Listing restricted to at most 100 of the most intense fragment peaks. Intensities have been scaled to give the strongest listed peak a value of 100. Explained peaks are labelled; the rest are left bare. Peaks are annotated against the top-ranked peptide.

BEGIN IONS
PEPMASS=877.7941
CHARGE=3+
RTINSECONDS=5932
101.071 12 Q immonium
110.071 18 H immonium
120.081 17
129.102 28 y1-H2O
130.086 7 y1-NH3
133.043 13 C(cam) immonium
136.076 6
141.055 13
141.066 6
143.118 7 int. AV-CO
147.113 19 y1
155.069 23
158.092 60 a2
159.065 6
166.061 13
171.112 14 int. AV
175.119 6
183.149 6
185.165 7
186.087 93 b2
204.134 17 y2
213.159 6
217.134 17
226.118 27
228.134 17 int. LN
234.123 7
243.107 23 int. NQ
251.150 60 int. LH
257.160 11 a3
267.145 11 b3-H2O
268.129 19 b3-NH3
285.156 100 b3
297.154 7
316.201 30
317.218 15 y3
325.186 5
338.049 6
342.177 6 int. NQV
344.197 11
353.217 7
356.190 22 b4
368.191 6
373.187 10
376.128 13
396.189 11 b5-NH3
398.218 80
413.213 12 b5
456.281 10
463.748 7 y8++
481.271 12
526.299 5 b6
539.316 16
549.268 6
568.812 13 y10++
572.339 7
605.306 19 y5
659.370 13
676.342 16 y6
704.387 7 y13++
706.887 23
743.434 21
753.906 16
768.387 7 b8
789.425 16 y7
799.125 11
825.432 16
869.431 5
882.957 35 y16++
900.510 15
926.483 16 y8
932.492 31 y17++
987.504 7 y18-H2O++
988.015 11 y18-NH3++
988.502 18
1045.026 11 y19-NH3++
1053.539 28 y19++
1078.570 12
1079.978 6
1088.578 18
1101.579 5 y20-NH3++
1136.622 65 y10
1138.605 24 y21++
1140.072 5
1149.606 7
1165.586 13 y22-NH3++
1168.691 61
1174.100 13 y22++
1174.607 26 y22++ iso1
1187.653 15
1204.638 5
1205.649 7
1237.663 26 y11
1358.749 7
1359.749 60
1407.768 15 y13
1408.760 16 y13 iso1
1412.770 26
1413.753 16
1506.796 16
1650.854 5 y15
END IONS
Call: NAVAGLNQVNN(deam)QGLTPLHLAC(cam)QLGK
Estimated confidence: tentative, 40%
Other contenders: NAVAGLNQVNNQ(deam)GLTPLHLAC(cam)QLGK [speculative, 30%]; NAVAGLNQVN(deam)NQGLTPLHLAC(cam)QLGK [speculative, 30%]
These differ only in where the modification sits.
Protein match: 85/88 kDa calcium-independent phospholipase A2 (PLA2G6, O60733)
Residues: 208-232
Organism: Homo sapiens

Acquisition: The analysed material came from Homo sapiens. Part of the Human Proteome Project chromosome-centric effort to find missing proteins in ejaculated human spermatozoa. Sperm proteins were fractionated and analysed by shotgun LC-MS/MS, with candidate missing proteins validated by targeted LC-SRM and antibody-based methods. Recorded for this sample: material: ejaculated spermatozoa. Digestion of the proteins employed trypsin. Ion dissociation was performed by HCD.